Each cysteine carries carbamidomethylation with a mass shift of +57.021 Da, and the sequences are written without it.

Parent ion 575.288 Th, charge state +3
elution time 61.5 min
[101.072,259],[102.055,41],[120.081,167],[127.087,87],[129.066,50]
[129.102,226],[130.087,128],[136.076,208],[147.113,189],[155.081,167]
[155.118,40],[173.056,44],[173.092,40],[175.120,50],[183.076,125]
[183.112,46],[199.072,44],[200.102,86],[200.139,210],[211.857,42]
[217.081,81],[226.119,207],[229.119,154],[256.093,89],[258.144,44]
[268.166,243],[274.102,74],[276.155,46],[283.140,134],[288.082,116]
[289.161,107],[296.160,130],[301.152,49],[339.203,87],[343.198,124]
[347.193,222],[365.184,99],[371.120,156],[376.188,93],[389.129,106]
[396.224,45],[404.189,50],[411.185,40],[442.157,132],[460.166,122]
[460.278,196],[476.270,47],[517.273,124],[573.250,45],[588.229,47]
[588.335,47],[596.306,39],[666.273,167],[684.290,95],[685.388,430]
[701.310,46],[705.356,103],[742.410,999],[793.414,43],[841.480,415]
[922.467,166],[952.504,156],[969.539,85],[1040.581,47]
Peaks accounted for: y(1) 147.113 | y(2) 276.155 | y(3) 347.193 | y(4) 460.278 | y(5) 588.335 | y(6) 685.388 | y(6)++ 343.198 | y(7) 742.410 | y(8) 841.480 | y(9) 969.539 | y(10) 1040.581 | b(2) 183.076 | b(3) 296.160 | b(4) 411.185 | b(7) 684.290 | y(1)-H2O 129.102 | y(1)-NH3 130.087 | y(2)-H2O 258.144 | y(9)-NH3 952.504 | y(9)-H2O++ 476.270 | b(7)-H2O 666.273 | a(2) 155.081 | a(3) 268.166 | internal DG 173.056 | internal TA 173.092 | internal DT-H2O 199.072 | internal AQ 200.102 | internal DT 217.081 | internal PQ 226.119 | internal ID 229.119 | internal GDT-H2O 256.093 | internal GDT 274.102 | internal GPQ 283.140 | internal DGD 288.082 | internal TAQ 301.152 | internal PQI 339.203 | internal DGDT 389.129 | internal GPQI 396.224 | immonium Q 101.072 | immonium E 102.055
Candidate: [Gln->pyro-Glu]-QAIDGDTAQVGPQIAEK
ID confidence: 99%
Mods: cyclisation to pyroglutamate on the N-terminus; Theoretical neutral mass: 1722.8424 Da; Matched intensity: 73%; Protein: Electron transfer flavoprotein small subunit (etfB1, Q188I4); Protein positions: 120-136; Organism: Clostridioides difficile; Precursor neutral mass: 1722.842 Da; Residues the ladder does not order: Q1-A2, G5-T7

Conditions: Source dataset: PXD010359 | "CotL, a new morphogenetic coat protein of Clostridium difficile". The material is from Clostridioides difficile 630. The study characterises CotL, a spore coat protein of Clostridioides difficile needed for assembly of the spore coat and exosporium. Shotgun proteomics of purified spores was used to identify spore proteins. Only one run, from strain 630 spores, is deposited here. Recorded for this sample: strain: 630; material: spores; extract: total spore proteins, urea 8 M. Proteins were digested with trypsin. Instrument used: Q Exactive HF. Fragmentation used: HCD.